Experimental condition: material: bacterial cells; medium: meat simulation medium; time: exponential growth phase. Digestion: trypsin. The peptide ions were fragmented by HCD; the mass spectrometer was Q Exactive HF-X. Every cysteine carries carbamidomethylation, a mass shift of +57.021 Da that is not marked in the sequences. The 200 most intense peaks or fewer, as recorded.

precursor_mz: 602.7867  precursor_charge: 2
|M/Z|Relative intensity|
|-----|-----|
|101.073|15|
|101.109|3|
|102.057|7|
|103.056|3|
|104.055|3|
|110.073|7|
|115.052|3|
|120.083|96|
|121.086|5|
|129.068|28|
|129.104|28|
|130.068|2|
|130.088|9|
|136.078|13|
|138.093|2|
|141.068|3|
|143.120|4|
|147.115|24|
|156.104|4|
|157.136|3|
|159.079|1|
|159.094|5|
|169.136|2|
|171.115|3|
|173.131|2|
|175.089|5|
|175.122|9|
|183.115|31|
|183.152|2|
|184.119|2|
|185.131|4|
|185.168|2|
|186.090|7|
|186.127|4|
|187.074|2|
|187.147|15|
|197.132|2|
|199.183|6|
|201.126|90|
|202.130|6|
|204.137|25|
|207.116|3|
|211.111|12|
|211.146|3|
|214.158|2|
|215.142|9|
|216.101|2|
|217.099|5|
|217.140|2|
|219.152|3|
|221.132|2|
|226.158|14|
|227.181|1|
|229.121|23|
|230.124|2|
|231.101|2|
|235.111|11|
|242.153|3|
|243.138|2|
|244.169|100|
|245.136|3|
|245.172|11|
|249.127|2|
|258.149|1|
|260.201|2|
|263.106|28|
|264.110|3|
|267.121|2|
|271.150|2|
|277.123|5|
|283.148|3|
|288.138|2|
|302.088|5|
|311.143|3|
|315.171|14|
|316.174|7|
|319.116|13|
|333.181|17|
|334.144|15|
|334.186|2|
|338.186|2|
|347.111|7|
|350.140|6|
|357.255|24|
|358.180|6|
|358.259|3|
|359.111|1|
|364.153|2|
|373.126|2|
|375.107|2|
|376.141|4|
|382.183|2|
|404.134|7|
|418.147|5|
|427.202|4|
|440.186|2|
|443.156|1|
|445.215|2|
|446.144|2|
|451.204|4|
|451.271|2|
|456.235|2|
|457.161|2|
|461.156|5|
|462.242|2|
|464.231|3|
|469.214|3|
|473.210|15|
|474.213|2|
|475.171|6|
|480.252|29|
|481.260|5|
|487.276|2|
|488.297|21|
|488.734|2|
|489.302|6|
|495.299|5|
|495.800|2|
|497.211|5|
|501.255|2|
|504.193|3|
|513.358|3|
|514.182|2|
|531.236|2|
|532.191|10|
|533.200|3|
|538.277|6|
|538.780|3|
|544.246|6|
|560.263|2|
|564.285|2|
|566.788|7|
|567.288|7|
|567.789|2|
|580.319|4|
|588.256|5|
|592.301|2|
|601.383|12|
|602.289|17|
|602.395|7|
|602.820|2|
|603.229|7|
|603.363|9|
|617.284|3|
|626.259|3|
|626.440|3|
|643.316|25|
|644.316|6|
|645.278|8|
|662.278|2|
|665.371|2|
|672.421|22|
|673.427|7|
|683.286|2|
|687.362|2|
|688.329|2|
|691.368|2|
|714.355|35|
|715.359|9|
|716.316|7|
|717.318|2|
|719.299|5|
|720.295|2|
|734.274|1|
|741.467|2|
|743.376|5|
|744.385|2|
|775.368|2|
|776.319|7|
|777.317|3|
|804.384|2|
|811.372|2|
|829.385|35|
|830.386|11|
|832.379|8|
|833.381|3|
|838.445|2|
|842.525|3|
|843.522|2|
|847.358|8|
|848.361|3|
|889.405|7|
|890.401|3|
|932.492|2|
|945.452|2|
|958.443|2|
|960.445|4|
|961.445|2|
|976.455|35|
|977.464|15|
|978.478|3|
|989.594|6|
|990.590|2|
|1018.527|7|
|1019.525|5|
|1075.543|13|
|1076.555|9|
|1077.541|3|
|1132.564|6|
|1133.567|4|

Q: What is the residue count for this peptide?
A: 10 residues long.

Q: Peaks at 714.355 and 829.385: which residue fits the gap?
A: Between the peaks lies a gap of 115.030, matching aspartate (D), for which the residue mass is 115.027.

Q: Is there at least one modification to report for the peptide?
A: No modification to report.

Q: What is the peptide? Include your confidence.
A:
1. EVFDAYFEGK: confident

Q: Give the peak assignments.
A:
* 120.08 = immonium F
* 201.13 = a2
* 976.46 = y8
* 829.39 = y7
* 714.36 = y6
* 480.25 = y4
* 129.10 = y1-H2O
* 263.11 = int. FD
* 204.14 = y2
* 643.32 = y5
* 147.12 = y1
* 229.12 = b2
* 333.18 = y3
* 473.21 = b4-H2O
* 977.46 = y8 isotope
* 334.14 = int. FDA
* 315.17 = y3-H2O
* 136.08 = immonium Y
* 211.11 = b2-H2O
* 235.11 = int. AY
* 830.39 = y7 isotope
* 715.36 = y6 isotope
* 130.09 = y1-NH3
* 102.06 = a1
* 316.17 = y3-H2O isotope
* 358.18 = b3-H2O
* 644.32 = y5 isotope
* 202.13 = a2 isotope
* 544.25 = b5-H2O
* 350.14 = int. DAY
* 497.21 = int. FDAY
* 121.09 = immonium F isotope
* 481.26 = y4 isotope
* 277.12 = int. FE
* 186.13 = y2-H2O
* 311.14 = int. YF
* 283.15 = int. YF-CO
* 264.11 = int. FD isotope
* 207.12 = int. AY-CO
* 101.11 = immonium K
* 474.21 = b4-H2O isotope
* 249.13 = int. FE-CO
* 382.18 = int. AYF
* 958.44 = y8-H2O
* 811.37 = y7-H2O
* 488.73 = y8²⁺
* 440.19 = int. YFE
* 187.07 = int. DA
* 462.24 = y4-H2O
* 334.19 = y3 isotope
* 230.12 = b2 isotope
* 159.08 = int. DA-CO

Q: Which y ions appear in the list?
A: y1, y2, y3, y4, y5, y6, y7 and y8.

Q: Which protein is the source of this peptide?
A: Penicillin-binding protein 2 (MX635_06610, A0AAW8RAS6, Carnobacterium divergens), residues 673 to 682; the same sequence is also encoded elsewhere (other genes: 1).